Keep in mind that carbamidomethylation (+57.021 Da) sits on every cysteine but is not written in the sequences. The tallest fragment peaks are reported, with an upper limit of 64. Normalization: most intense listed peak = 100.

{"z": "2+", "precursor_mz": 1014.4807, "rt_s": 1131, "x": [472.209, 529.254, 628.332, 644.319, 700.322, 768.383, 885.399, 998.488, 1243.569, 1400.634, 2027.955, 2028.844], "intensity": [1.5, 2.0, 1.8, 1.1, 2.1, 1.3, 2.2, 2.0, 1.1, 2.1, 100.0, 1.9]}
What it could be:
#1 AATGEVVSAEDLGGADLHCR, 90%
Molecular formula: C82H134N26O32S; Precursor error: +4.5 ppm; Intensity explained: 95%; Bond coverage: 5 of 19; Residues the ladder does not order: A1-V7, S8-D11, G13-A15, D16-L17, H18-R20
Peak assignments: 2027.955: p; 885.399: y8; 700.322: y5; 1400.634: y13; 998.488: y9; 628.332: b7; 472.209: y3; 768.383: b9-H2O

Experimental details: The protease here was trypsin. Acquired on timsTOF Pro.